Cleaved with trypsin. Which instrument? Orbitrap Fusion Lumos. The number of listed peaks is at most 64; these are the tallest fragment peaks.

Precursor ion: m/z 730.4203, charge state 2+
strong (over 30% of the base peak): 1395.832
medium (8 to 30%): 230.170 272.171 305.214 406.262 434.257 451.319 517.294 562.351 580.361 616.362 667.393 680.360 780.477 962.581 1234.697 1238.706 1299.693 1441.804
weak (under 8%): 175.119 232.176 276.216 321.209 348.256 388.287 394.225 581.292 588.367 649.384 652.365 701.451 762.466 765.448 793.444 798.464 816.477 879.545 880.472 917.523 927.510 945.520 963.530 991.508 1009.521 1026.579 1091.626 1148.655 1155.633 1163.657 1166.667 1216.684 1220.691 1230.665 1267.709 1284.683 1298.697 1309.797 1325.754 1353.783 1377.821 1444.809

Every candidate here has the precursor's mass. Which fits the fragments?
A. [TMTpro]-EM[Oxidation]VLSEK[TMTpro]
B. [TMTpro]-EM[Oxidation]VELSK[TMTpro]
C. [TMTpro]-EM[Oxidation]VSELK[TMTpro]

A; [TMTpro]-EM[Oxidation]VLSEK[TMTpro]. b and y ions matched to peaks: 12 for A, 8 for B and 8 for C.

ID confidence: 99%
Peak assignments:
y(1): 451.32
y(2): 580.36
y(3): 667.39
y(4): 780.48
y(5): 879.55
y(6): 1026.58
b(1): 434.26
b(2): 581.29
b(3): 680.36
b(4): 793.44
b(5): 880.47
b(6): 1009.52
y(2)-H2O: 562.35
y(3)-H2O: 649.38
y(4)-H2O: 762.47
y(6)-CH4SO: 962.58
b(2)-CH4SO: 517.29
b(3)-CH4SO: 616.36
b(5)-CH4SO: 816.48
b(6)-CH4SO: 945.52
b(6)-H2O: 991.51
a(1): 406.26
a(3): 652.37
a(4): 765.45
whole tag: 305.21